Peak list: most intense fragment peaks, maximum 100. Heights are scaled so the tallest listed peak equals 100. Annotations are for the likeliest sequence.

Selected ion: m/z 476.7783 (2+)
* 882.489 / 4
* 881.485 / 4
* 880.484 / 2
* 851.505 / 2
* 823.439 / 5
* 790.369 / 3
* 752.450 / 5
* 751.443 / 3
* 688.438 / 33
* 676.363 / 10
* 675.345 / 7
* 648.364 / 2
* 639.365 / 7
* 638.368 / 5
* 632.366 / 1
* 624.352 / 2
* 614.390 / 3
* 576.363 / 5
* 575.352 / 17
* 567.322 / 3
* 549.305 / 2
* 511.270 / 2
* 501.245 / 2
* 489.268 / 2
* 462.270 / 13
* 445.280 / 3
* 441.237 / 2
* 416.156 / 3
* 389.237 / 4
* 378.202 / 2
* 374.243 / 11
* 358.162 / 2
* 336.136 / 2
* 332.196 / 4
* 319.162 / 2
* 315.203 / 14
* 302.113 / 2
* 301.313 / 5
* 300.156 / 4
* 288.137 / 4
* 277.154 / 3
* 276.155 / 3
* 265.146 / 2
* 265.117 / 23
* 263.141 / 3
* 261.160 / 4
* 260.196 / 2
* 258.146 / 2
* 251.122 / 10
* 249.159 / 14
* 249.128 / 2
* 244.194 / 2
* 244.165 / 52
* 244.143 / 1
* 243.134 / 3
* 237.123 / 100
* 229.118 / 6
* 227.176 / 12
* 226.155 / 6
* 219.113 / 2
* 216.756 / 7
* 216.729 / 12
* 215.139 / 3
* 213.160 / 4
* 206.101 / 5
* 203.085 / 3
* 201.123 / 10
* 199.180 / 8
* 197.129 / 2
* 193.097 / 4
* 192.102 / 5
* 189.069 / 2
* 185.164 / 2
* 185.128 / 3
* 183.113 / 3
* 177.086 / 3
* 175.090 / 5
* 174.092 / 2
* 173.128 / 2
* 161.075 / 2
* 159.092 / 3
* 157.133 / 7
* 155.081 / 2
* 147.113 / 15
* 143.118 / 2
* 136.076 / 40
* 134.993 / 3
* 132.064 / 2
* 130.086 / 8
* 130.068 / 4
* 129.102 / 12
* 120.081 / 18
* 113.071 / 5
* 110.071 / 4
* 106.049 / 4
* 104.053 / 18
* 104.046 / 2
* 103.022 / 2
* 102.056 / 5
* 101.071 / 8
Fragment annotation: {"a(2)": 237.123, "y(2)": 244.165, "immonium Y": 136.076, "y(6)": 688.438, "b(2)": 265.117, "immonium F": 120.081, "y(5)": 575.352, "y(1)": 147.113, "internal-YI-CO": 249.159, "y(3)": 315.203, "y(4)": 462.270, "y(1)-H2O": 129.102, "internal-II": 227.176, "internal-IIF": 374.243, "internal-II-CO": 199.180, "y(1)-NH3": 130.086, "y(2)-H2O": 226.155, "internal-IF": 261.160, "internal-IFA": 332.196, "internal-IIFA": 445.280, "internal-YI": 277.154, "b(3)": 378.202, "y(7)": 851.505, "internal-FA": 219.113}
Peptide matches:
1) TYIIFAPK (99%)
Monoisotopic mass: 951.5430 Da
Mass error: -1.0 ppm
Share of listed intensity explained: 59%
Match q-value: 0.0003
Species: Mus musculus
Order not shown by the fragments: none

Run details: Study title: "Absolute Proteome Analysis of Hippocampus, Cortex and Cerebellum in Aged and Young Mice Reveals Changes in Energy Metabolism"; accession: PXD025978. The sample was sourced from Mus musculus. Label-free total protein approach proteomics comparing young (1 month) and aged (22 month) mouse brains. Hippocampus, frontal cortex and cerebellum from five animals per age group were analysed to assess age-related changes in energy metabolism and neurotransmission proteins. Sample details: strain: C57BL/10J; extract: SDS lysate, MED FASP LysC and trypsin digest. Proteins were digested with trypsin. Fragment spectra were generated by HCD and measured on Q Exactive HF.